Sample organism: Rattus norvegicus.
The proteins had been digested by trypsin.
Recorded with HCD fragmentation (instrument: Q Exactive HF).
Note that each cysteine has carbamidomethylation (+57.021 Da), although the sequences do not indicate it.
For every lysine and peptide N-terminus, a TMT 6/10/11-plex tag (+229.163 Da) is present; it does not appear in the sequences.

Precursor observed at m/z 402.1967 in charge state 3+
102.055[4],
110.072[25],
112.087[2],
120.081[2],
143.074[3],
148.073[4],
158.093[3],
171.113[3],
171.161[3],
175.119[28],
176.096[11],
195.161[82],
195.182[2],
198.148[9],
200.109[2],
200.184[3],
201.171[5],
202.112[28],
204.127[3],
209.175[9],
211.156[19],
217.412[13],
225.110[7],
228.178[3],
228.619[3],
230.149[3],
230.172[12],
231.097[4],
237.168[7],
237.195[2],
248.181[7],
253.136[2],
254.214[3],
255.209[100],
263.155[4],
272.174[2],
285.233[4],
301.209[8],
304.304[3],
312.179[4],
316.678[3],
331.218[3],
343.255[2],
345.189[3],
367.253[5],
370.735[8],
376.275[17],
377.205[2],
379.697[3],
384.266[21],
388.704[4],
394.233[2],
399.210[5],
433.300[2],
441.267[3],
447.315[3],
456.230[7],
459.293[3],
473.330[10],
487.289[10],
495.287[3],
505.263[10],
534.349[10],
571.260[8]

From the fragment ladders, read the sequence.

In neutral form, the 3+ precursor at m/z 402.1967 has a mass of 1203.568 Da.

y ladder from the C-terminus, baseline water + proton = 19.018:
y1 175.119: +156.101 = R
y2 312.179: +137.060 = H
y3 399.210: +87.031 = S
y4 456.230: +57.020 = G
y5 571.260: +115.030 = D
The whole peptide (MH+) lies 633.32 above the last y ion, matching residues not identified by this step

Reading the b ions from the N-terminus, with a proton (1.007) as the start:
b1 301.209: +300.202 = A with the terminal +229.16
b2 487.289: +186.080 = W

Across the two ladders, b 487.289 to the complement of y 571.260: 147.03 = M(+15.99)

The spectrum matches AWM[+15.9949]DGSHR, whose calculated mass is 1203.566 Da.

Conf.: very strong, 99%
Ions assigned: [(175.12, "y1+"), (110.07, "imm H"), (230.17, "cleaved tag"), (487.29, "b2+"), (571.26, "y5+"), (301.21, "b1+"), (456.23, "y4+"), (399.21, "y3+"), (312.18, "y2+"), (228.62, "y4++"), (158.09, "y1-NH3+"), (459.29, "a2+"), (112.09, "imm R-NH3"), (200.11, "y3++")]